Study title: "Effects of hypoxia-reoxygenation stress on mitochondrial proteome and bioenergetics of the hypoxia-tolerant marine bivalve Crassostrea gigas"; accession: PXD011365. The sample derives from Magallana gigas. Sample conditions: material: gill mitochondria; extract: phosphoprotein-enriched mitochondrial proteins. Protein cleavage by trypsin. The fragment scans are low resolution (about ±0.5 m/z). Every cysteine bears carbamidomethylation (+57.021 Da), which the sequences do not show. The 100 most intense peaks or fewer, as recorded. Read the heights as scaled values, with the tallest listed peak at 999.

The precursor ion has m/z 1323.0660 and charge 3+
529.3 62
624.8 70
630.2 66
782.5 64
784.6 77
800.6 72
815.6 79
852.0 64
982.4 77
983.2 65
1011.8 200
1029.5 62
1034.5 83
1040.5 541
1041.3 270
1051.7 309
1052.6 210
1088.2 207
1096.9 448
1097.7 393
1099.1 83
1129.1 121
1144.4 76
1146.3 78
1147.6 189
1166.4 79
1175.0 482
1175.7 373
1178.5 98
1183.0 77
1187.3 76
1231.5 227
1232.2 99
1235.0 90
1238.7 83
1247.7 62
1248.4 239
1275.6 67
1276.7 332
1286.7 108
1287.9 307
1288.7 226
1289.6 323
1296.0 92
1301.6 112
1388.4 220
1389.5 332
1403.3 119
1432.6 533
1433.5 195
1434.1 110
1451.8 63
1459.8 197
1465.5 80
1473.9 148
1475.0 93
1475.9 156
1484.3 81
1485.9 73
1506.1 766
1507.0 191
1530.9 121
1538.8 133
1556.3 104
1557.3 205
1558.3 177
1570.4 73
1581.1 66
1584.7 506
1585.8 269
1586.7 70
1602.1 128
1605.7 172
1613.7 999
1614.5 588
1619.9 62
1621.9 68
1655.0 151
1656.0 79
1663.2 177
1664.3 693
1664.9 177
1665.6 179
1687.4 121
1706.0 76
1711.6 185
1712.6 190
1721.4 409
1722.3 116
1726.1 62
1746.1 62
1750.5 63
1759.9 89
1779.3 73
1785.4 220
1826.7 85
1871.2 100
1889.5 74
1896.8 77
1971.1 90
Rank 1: LTNAELTGGTFSLSNIGVIGGTYARPVILPPEVAIGALGK
Probability correct: 90%
Molecular formula: C180H296N46O54; Calculated monoisotopic mass: 3966.1830 Da; Mass error: -1.7 ppm; Share of listed intensity explained: 23%; Bonds covered: 12 of 39; Measured neutral mass: 3966.176 Da; Residues the ladder does not order: L1-E5, L6-G8, G9-S12, L13-N15, G21-R25, V27-L29, P30-K40
Annotated peaks: b5+ (529.3); b8-H2O+ (782.5); b8+ (800.6); y20++ (1011.8); y11-NH3+ (1034.5); y21++ (1040.5); y11+ (1051.7); y22++ (1096.9); y23++ (1146.3); y12-NH3+ (1147.6); y24++ (1175.0); y25++ (1231.5); b25-H2O++ (1238.7); b25++ (1247.7); b13-NH3+ or y26++ (1288.7); b26++ (1296.0); y28++ (1388.4); y15+ (1473.9); y15+ iso1 (1475.0); y32++ (1584.7); b16+ (1619.9)